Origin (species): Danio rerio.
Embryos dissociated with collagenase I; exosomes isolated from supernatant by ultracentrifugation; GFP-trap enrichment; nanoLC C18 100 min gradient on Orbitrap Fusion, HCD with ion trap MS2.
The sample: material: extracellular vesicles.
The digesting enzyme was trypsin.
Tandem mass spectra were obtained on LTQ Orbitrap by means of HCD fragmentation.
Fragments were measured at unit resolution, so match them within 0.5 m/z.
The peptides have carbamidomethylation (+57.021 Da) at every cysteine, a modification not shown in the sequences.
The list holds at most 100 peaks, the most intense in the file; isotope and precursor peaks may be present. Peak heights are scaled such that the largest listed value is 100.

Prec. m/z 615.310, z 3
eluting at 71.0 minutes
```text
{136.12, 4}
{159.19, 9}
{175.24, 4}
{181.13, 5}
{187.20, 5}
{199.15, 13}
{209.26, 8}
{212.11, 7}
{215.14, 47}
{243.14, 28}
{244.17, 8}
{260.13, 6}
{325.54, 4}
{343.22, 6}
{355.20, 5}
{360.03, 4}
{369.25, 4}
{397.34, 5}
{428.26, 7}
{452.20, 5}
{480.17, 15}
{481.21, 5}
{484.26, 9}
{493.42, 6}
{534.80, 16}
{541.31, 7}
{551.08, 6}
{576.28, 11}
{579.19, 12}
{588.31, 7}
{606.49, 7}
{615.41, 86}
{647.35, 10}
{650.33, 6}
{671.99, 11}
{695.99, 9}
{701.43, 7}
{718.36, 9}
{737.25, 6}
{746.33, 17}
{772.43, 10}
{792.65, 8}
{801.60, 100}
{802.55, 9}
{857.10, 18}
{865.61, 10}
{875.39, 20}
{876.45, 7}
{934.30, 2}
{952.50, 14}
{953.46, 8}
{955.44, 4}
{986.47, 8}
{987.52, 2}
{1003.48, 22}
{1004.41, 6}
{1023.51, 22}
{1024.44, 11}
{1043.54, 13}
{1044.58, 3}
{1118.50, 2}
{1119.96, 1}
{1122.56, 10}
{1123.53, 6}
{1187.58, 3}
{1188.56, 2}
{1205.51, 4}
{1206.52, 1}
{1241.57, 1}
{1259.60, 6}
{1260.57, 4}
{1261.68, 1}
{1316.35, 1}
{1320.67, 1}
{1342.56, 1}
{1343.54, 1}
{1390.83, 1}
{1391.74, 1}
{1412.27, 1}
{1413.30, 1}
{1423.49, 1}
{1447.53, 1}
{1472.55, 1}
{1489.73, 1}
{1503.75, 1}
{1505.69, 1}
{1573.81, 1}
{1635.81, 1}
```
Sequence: IEPNMHVASFAYSHIK
Confidence: confident, 99%
Modified residues: none
Monoisotopic mass: 1842.9087 Da
Share of listed intensity explained: 53%
Labelled peaks:
ion	m/z
y14(2+)	801.60
a2	215.14
b2	243.14
y9	1023.51
b8-17	875.39
y15-18(2+)	857.10
y14(3+)	534.80
y8	952.50
y3(2+)	199.15
y9 iso1	1024.44
b12-18(2+)	671.99
y5	647.35
y7 or y15(2+)	865.61
y10	1122.56
y6	718.36
y12(2+)	695.99
y4	484.26
y14-18(2+) or b14(2+)	792.65
y8 iso1	953.46
y6-17	701.43
b8-17 iso1	876.45
y2	260.13
y10 iso1	1123.53
y11	1259.60
y3	397.34
immonium Y	136.12
y11 iso1	1260.57